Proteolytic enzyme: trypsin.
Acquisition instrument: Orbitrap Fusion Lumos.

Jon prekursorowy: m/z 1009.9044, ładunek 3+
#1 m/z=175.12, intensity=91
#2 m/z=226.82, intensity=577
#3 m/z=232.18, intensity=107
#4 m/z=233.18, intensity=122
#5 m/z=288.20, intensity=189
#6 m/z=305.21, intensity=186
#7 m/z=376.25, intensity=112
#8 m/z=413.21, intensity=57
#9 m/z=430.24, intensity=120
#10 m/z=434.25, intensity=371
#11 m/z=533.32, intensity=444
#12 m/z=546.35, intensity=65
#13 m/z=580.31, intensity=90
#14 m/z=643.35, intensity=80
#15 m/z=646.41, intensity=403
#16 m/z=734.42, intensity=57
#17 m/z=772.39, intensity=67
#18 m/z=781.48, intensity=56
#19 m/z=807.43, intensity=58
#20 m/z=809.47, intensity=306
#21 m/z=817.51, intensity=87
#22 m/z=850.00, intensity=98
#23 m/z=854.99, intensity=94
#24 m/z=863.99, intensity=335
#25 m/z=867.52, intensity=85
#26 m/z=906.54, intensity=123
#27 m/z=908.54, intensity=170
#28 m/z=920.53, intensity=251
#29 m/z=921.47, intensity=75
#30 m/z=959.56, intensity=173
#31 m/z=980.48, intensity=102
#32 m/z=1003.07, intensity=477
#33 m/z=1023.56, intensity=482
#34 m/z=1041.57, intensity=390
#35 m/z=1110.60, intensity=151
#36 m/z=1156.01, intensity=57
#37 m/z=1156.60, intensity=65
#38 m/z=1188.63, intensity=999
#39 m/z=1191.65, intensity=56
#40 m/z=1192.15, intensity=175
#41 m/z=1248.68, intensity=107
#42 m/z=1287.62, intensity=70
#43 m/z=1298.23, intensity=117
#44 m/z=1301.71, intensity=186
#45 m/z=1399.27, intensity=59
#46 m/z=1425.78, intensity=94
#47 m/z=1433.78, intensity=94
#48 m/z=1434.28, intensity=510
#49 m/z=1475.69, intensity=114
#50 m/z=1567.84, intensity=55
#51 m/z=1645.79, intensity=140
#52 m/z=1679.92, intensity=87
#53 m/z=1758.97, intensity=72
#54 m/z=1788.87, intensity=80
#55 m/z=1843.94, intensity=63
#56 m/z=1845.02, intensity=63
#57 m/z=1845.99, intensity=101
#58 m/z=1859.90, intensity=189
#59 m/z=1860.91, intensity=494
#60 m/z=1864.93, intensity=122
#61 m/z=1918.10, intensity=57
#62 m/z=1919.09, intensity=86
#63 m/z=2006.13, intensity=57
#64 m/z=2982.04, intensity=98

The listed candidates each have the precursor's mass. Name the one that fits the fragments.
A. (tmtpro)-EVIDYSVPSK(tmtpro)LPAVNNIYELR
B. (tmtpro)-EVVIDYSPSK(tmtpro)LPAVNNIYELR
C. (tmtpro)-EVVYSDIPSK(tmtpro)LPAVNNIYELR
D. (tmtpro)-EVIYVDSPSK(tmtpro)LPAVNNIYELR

(D)
Counting the matched b and y ions gives 17 for A, 17 for B, 15 for C and 21 for D.

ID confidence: very high, 99%
Fragment assignments:
mz,ion
175.12,y1
288.20,y2
580.31,y4
807.43,y6
921.47,y7
1188.63,y10
1301.71,y11
867.52,y12++
1918.10,y14
959.56,y14++
1003.07,y15++
1191.65,y18++
434.25,b1
533.32,b2
646.41,b3
809.47,b4
908.54,b5
1023.56,b6
1110.60,b7
863.99,b10++
920.53,b11++
854.99,b10-H2O++
1919.09,b12-H2O
781.48,a4
305.21,intact tag